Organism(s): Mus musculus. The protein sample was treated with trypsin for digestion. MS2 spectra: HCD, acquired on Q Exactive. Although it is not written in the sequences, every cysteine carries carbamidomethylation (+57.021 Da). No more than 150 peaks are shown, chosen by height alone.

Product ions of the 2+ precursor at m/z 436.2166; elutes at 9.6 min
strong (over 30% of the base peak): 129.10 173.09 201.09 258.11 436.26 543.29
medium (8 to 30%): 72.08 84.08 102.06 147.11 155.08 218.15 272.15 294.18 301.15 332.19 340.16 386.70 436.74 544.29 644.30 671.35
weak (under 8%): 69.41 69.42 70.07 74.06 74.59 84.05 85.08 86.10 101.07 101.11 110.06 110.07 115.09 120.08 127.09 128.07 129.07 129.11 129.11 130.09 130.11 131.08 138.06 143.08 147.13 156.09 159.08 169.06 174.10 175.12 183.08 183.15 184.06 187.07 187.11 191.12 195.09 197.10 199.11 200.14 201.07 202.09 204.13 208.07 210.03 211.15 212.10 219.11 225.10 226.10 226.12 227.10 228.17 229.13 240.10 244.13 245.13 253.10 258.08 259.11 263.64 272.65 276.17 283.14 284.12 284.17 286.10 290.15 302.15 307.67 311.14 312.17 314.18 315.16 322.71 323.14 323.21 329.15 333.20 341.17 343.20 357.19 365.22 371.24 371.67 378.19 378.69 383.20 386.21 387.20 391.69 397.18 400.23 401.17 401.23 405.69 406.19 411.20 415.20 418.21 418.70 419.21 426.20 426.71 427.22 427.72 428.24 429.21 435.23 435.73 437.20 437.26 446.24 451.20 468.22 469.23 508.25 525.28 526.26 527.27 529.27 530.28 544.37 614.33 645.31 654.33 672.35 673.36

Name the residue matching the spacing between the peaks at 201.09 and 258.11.
Gap 57.02: glycine (G), residue mass 57.02.

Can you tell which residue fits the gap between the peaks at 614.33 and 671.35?
That is a gap of 57.02, so it matches glycine (G) (residue mass 57.02).

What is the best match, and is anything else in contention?
1. AEGAPNQGK, 99%

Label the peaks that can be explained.
- 173.09: a2
- 543.29: y5
- 129.10: y1-H2O
- 201.09: b2
- 258.11: b3
- 147.11: y1
- 102.06: immonium E
- 671.35: y7
- 272.15: y5++
- 84.08: immonium K-NH3
- 544.29: y5 13C
- 301.15: a4
- 340.16: internal PNQ
- 332.19: y3
- 130.09: y1-NH3
- 672.35: y7 13C
- 212.10: internal PN
- 526.26: y5-NH3
- 446.24: y4
- 174.10: a2 13C
- 70.07: immonium P
- 204.13: y2
- 329.15: b4
- 272.65: y5++ 13C
- 84.05: immonium E-H2O
- 315.16: y3-NH3
- 397.18: internal PNQG
- 240.10: b3-H2O
- 259.11: b3 13C
- 202.09: b2 13C
- 101.07: immonium Q
- 614.33: y6
- 314.18: y3-H2O
- 426.20: b5
- 283.14: internal APN
- 429.21: y4-NH3
- 263.64: y5-NH3++
- 307.67: y6++
- 129.07: internal GA
- 187.07: internal EG
- 311.14: b4-H2O
- 391.69: y8-H2O++
- 159.08: internal EG-CO
- 341.17: internal PNQ 13C
- 302.15: a4 13C
- 654.33: y7-NH3
- 169.06: internal EG-H2O
- 101.11: immonium K
- 183.08: b2-H2O
- 333.20: y3 13C
- 527.27: y5-NH3 13C
- 226.12: internal GAP
- 187.11: y2-NH3
- 673.36: y7 13C2
- 85.08: immonium K-NH3 13C

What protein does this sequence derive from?
Ribosome-binding protein 1 (Rrbp1, Q99PL5), residues 773 to 781.

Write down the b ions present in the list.
b2, b3, b4 and b5.